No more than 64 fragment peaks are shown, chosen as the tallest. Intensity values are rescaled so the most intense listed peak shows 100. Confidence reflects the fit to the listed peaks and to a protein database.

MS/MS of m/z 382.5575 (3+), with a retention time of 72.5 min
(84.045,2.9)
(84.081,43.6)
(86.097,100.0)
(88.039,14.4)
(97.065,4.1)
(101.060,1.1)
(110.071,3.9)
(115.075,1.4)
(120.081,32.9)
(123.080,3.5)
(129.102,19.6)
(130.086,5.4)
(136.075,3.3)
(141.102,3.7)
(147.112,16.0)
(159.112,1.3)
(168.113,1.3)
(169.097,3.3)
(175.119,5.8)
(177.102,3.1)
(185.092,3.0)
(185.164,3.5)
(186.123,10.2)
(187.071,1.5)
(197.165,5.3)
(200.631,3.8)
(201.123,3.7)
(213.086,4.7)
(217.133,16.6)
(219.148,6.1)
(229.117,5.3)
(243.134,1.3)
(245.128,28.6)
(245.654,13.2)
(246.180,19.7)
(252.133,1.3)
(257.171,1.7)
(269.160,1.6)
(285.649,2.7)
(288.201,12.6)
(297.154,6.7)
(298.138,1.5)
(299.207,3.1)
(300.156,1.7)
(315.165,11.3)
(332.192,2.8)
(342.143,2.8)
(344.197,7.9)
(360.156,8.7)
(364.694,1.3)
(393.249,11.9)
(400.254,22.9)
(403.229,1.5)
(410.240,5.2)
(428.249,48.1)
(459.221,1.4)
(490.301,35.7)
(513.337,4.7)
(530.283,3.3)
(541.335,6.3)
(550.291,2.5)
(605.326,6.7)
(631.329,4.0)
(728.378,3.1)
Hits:
1. KGEIIDPFVK (firm, 99%)
Mods: none; Elemental formula: C54H88N12O15; Explained intensity: 85%; Bond coverage: 8 of 9; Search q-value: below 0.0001; Observed mass: 1144.651 Da
Fragment assignments: 84.045 imm(E-H2O); 84.081 imm(K-NH3); 86.097 imm(L/I); 88.039 imm(D); 120.081 imm(F); 129.102 y1-H2O+; 130.086 y1-NH3+; 147.112 y1+; 168.113 b2-H2O+; 169.097 b2-NH3+; 185.092 int. DP-CO; 186.123 b2+; 187.071 int. GE; 201.123 int. ID-CO; 213.086 int. DP; 217.133 int. PF-CO; 229.117 int. ID; 243.134 int. EI; 245.128 int. PF; 245.654 y4++; 246.180 y2+; 297.154 b3-H2O+; 298.138 b3-NH3+; 300.156 int. GEI; 315.165 b3+; 344.197 int. PFV; 360.156 int. DPF; 393.249 y3+; 400.254 a4+; 410.240 b4-H2O+; 428.249 b4+; 459.221 int. DPFV; 490.301 y4+; 513.337 a5+; 541.335 b5+; 605.326 y5+

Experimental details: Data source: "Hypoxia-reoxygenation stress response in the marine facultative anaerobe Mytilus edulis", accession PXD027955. The sample was sourced from Mytilus edulis. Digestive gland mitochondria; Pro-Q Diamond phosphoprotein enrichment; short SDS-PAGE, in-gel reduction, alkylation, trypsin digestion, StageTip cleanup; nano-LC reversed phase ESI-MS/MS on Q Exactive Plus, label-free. Experimental condition: material: digestive gland mitochondria; extract: phosphoprotein enrichment; treatment: normoxic control. Proteins were proteolysed with trypsin.